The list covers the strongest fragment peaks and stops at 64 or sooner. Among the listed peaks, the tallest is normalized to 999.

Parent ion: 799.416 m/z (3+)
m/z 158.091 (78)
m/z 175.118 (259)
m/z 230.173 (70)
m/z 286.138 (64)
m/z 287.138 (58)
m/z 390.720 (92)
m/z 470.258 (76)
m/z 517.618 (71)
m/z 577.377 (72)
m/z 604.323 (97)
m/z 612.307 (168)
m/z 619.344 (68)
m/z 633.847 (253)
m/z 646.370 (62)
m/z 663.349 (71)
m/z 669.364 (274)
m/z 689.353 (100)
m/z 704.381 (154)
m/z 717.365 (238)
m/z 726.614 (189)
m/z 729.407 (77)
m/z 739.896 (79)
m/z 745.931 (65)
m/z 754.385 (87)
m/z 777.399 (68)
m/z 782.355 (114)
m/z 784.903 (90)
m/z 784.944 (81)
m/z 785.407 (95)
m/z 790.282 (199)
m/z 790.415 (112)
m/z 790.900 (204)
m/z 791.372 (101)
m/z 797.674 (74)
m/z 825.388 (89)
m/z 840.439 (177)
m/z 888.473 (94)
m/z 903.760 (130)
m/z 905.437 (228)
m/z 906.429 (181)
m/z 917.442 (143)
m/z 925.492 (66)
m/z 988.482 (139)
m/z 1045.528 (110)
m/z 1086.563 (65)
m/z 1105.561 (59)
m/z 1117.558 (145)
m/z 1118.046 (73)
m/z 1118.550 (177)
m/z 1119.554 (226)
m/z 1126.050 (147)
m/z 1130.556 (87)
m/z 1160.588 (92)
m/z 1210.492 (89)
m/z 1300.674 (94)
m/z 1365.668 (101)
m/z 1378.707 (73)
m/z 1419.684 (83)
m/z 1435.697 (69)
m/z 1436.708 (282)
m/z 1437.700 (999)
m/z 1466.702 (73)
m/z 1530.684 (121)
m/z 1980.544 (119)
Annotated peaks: 175.118 y1 | 717.365 y9 | 917.442 y11 | 988.482 y12 | 1130.556 y14 | 1530.684 y20 | 633.847 b8++ | 669.364 b9++ | 840.439 b13++ | 158.091 y1-NH3 | 888.473 b15-H2O++
Interpretation: (tmtpro)-K(tmtpro)EGGGGGDAAAAEGGAGAAASR
How sure: 90%
Elemental formula: C85[13C]14H164N28[15N]4O36; Calculated monoisotopic mass: 2395.2337 Da; Explained intensity: 22%; Source protein: Kinase suppressor of Ras 1 (KSR1, Q8IVT5); Protein's organism: Homo sapiens

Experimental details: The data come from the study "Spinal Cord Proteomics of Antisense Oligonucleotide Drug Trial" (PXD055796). This sample is of Homo sapiens origin. Sample conditions: run type: fraction series; material: spinal cord tissue; extract: high-pH reversed-phase peptide fraction; fraction: 62. Protein cleavage by trypsin. MS2 spectra: HCD, acquired on Orbitrap Astral.